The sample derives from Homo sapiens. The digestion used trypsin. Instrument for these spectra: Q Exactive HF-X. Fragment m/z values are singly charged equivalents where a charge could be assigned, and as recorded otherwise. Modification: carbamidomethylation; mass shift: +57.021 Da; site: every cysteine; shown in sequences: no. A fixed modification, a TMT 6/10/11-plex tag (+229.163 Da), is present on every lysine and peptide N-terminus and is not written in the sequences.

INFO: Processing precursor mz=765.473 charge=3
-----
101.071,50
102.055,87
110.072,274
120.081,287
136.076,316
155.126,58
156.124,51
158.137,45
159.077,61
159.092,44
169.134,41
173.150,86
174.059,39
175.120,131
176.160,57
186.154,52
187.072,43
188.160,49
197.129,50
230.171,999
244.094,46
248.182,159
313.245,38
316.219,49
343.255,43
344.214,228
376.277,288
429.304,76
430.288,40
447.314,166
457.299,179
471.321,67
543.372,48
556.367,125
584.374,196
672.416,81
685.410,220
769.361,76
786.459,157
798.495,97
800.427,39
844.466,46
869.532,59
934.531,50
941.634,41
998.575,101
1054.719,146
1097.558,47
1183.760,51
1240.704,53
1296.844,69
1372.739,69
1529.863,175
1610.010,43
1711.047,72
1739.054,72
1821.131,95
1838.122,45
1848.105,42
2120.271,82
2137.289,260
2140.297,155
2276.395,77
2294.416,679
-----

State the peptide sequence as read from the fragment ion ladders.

The precursor's neutral mass is 2293.397 Da, given m/z 765.473 and charge 3+.

y series, C-terminal residue first, counted from water plus a proton (19.018):
y1 376.277: +357.259 = K(+229.16)
y2 447.314: +71.037 = A
y3 584.374: +137.060 = H
y4 941.634: +357.260 = K(+229.16)
y5 1054.719: +113.085 = L/I
y6 1183.760: +129.041 = E
y7 1296.844: +113.084 = L/I
y ion 1610.010: +313.166 = residues not identified by this step
y ion 1739.054: +129.044 = E
y ion 1838.122: +99.068 = V
From the final y ion to the whole peptide (MH+): 456.28 = a gap that fits A + R, or L/I + N, or Q + V, after taking off the terminal +229.16 (order open)

For the b series, read from the N-terminus and start from a proton (1.007):
b1 344.214: +343.207 = N with the terminal +229.16
b2 457.299: +113.085 = L/I
b3 556.367: +99.068 = V
b4 685.410: +129.043 = E
b5 798.495: +113.085 = L/I
b6 869.532: +71.037 = A
b7 998.575: +129.043 = E
b9 1240.704: +242.129 = a gap that fits E + L/I (order open)
b11 1711.047: +470.343 = a gap that fits K(+229.16) + L/I (order open)
b12 1848.105: +137.058 = H
Spacing between the final b ion and MH+ minus water: 428.29 = a gap that fits A + K(+229.16) (order open)

The matched sequence, NLVELAELELKHAK, has a theoretical mass of 2293.398 Da. Note that the steps do not separate L from I.

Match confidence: very high
Identified fragments:
- imm. E, 102.06
- imm. H, 110.07
- intact tag, 230.17
- a1, 316.22
- b1, 344.21
- y1, 376.28
- a2, 429.30
- y2-NH3, 430.29
- y2, 447.31
- b2, 457.30
- y4++, 471.32
- b3, 556.37
- y3, 584.37
- b4, 685.41
- b5, 798.50
- b6, 869.53
- y4, 941.63
- b7, 998.58
- y5, 1054.72
- y6, 1183.76
- b9, 1240.70
- y7, 1296.84
- y10, 1610.01
- b11, 1711.05
- y11, 1739.05
- y12, 1838.12
- b12, 1848.11
- p, 2294.42